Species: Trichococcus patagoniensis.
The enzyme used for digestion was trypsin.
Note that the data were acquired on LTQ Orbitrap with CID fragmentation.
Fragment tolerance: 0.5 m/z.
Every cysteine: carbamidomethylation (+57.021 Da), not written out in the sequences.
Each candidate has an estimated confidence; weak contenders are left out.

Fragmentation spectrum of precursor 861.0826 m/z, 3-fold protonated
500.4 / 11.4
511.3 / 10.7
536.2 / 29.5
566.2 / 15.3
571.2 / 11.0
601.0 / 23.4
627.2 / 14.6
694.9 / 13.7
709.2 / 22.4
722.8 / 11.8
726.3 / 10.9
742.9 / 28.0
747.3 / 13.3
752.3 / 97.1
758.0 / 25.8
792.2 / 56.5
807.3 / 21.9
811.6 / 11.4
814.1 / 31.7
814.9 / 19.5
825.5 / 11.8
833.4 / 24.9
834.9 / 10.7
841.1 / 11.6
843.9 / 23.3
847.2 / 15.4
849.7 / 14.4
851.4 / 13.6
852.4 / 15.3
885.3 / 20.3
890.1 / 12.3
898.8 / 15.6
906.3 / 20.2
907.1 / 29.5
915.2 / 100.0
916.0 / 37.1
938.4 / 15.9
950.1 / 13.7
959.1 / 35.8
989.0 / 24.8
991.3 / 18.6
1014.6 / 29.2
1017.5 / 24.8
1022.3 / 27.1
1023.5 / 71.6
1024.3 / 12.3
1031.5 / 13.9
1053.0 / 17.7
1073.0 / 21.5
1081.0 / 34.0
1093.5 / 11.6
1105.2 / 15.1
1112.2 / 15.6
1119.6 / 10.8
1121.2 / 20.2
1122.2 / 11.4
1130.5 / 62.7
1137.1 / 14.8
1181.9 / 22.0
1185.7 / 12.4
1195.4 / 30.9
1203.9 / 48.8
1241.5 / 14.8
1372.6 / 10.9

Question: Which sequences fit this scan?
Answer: {"ERQENGIELIASENFVSEDVM[Oxidation]R": "99%"}

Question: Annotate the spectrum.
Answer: b(16)++ 915.2, y(6) 752.3, b(18)++ 1023.5, b(20)++ 1130.5, b(14)++ 792.2, b(21)++ 1203.9, b(17)++ 959.1, b(19)++ 1081.0, y(4) 536.2, y(7)-H2O 833.4, b(8)-H2O 938.4, y(10) 1241.5, b(11)++ 627.2, y(7) 851.4

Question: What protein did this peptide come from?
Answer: Serine hydroxymethyltransferase (glyA, A0A2T5IN50), residues 14 to 35.

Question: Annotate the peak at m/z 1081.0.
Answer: Peak at m/z 1081.0, assigned b(19)++: the first 19 residues (ERQENGIELIASENFVSED), charge 2+.

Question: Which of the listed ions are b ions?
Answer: b11, b14, b16, b17, b18, b19, b20 and b21.

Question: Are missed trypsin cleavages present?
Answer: The peptide has 1, after R2.